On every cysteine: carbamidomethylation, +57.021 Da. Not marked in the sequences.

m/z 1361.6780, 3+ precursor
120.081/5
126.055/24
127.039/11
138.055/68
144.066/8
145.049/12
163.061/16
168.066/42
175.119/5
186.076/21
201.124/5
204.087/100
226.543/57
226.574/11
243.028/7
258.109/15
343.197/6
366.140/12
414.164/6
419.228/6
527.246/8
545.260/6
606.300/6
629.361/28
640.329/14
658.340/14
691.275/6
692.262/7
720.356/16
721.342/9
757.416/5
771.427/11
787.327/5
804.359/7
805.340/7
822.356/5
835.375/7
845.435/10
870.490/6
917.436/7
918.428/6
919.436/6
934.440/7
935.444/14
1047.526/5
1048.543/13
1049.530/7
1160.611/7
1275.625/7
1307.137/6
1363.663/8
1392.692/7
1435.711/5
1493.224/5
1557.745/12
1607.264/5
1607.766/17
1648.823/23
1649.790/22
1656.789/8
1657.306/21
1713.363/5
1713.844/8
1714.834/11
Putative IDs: {"AADISSLIVVEDSGISYSQNGVTKPFEDILVDNGMTAAR": 0.99}
Chemical formula: C176H284N46O63S
Error: -0.8 ppm
Explained intensity: 27%
Backbone bonds with an ion: 19 of 38
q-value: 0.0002
Observed mass: 4082.012 Da
Peak assignments: 120.081 [imm. F] | 175.119 [y1] | 258.109 [b3] | 527.246 [b6-H2O] | 545.260 [b6] | 606.300 [y6] | 640.329 [b7-H2O] | 658.340 [b7] | 720.356 [y7] | 771.427 [b8] | 835.375 [y8] | 870.490 [b9] | 934.440 [y9] | 1047.526 [y10] | 1160.611 [y11] | 1275.625 [y12] | 1307.137 [y24^2] | 1363.663 [y25^2] | 1435.711 [y27^2] | 1493.224 [y28^2] | 1557.745 [y29^2] | 1607.264 [y30^2] | 1607.766 [y30^2 iso1] | 1648.823 [y15] | 1656.789 [y31^2] | 1713.363 [y32^2]

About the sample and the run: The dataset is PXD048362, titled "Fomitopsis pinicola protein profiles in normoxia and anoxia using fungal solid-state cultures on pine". Sample source (organism): Fomitopsis pinicola. The proteins had been digested by trypsin. Measurements were performed with Orbitrap Exploris 480 as the instrument.